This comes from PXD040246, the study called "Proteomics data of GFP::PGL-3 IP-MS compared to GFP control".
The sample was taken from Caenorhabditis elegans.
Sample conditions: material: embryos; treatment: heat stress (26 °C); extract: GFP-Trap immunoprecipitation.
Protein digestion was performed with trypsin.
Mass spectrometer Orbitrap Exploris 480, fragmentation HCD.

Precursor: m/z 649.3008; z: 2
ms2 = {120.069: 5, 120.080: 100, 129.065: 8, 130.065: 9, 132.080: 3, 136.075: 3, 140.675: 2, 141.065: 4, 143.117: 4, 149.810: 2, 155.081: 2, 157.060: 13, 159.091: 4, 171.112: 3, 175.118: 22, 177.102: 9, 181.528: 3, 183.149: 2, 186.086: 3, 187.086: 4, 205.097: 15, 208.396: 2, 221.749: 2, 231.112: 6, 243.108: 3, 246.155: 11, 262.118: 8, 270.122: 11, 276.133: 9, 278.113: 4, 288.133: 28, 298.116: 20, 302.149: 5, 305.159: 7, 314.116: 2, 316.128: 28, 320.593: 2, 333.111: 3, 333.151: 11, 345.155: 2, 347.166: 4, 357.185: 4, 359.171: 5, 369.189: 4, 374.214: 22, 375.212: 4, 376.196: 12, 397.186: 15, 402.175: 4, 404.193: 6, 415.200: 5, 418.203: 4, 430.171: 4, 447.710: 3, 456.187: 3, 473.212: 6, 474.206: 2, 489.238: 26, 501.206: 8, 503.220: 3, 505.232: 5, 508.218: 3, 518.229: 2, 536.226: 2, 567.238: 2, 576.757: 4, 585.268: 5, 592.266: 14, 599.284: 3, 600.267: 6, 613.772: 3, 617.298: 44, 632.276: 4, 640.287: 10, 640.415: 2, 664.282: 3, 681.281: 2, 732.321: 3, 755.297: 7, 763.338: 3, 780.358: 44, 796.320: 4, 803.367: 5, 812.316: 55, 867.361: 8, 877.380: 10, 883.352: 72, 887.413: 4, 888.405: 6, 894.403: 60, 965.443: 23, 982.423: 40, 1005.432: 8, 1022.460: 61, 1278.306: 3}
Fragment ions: 175.118 (y1 +R), 246.155 (y2 +A), 374.214 (y3 +Q), 489.238 (y4 +D), 617.298 (y5 +Q), 780.358 (y6 +Y), 894.403 (y7 +N), 447.710 (y7++), 965.443 (y8 +A), 1022.460 (y9 +G), 585.268 (y10++ +F), 613.772 (y11++ +G), 129.065 (b2 +AG), 276.133 (b3 +F), 333.151 (b4 +G), 404.193 (b5 +A), 518.229 (b6 +N), 357.185 (y3-NH3), 599.284 (y5-H2O), 600.267 (y5-NH3), 763.338 (y6-NH3), 877.380 (y7-NH3), 1005.432 (y9-NH3), 503.220 (y9-NH3++), 576.757 (y10-NH3++), 501.206 (b6-NH3), 305.159 (a4), 376.196 (a5), 640.287 (p-H2O++), 177.102 (internal GF-CO), 186.086 (internal AN), 205.097 (internal GF), 243.108 (internal GAN), 262.118 (internal GFG), 278.113 (internal NY), 120.080 (imm(F)), 136.075 (imm(Y))
Best hit: AGFGANYQDQAR [99%]
Molecular formula: C55H80N18O19
Theoretical neutral mass: 1296.5847 Da
Error: +1.8 ppm
Share of listed intensity explained: 55%
Residues whose order the peaks leave open: none